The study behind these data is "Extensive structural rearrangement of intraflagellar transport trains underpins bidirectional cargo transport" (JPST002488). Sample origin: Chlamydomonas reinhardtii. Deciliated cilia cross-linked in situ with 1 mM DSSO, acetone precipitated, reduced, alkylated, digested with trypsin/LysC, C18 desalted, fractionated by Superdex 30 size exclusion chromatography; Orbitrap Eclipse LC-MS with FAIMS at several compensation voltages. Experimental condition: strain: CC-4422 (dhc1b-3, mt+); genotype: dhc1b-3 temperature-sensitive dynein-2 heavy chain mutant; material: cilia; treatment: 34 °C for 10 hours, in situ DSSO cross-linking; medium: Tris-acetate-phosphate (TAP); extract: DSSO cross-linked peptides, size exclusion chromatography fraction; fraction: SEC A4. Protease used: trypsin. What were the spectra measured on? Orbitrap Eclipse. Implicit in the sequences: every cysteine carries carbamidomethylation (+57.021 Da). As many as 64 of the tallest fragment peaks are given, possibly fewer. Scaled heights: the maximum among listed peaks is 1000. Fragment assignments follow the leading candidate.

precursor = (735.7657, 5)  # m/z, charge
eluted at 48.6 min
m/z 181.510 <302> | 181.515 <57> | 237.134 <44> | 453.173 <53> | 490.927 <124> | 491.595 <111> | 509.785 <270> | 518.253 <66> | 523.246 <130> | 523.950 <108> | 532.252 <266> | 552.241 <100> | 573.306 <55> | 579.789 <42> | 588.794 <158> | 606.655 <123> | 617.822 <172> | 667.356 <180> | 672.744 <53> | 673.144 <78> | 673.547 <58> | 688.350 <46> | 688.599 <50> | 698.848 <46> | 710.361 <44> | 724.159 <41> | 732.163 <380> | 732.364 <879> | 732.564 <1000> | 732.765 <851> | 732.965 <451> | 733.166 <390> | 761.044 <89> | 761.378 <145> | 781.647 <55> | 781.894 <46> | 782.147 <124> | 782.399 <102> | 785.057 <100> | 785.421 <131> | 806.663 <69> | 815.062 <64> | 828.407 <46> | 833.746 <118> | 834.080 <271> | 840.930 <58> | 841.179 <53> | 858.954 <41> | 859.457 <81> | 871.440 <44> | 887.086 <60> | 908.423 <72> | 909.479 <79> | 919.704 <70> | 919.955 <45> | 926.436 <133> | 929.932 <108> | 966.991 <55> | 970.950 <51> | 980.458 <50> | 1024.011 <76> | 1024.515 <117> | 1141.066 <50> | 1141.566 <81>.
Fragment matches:
m/z 509.785: y9(2+)
m/z 617.822: y11(2+) +TD
m/z 667.356: y12(2+) +V
m/z 490.927: y13(3+) +H
m/z 785.421: y14(2+) +V
m/z 523.950: y14(3+)
m/z 858.954: y15(2+) +F
m/z 909.479: y16(2+) +T
m/z 606.655: y16(3+)
m/z 966.991: y17(2+) +D
m/z 1024.011: y18(2+) +N
m/z 1141.066: y20(2+) +SF
m/z 761.044: y20(3+)
m/z 833.746: y22(3+) +FA
m/z 871.440: y23(3+) +I
m/z 672.744: y30(5+)
m/z 453.173: b4
m/z 552.241: b5 +V
m/z 926.436: b9
m/z 532.252: b10(2+) +H
m/z 588.794: b11(2+) +I
m/z 908.423: b9-18
m/z 523.246: b10-18(2+)
m/z 579.789: b11-18(2+)
m/z 970.950: b18-18(2+)
m/z 732.163: precursor-18(5+)
m/z 732.364: precursor-17(5+)
m/z 237.134: internal HV
m/z 732.564: precursor-17(5+)+i
m/z 732.765: precursor-17(5+)+2i
m/z 732.965: precursor-17(5+)+3i
m/z 761.378: y20(3+)+i
m/z 834.080: y22(3+)+i
m/z 859.457: y15(2+)+i
m/z 1024.515: y18(2+)+i
m/z 1141.566: y20(2+)+i
Best hit: EGEHVFGVAHIFASFNDTFVHVTDLSGRETISR, probability 90%
Formula: C164H244N46O51; Precursor mass error: +0.2 ppm; Intensity explained: 75%; Organism: Chlamydomonas reinhardtii; Precursor neutral mass: 3673.792 Da; Order taken from the database: E1-E3, F6-A9, F12-A13, S14-F15, T23-D24, L25-R33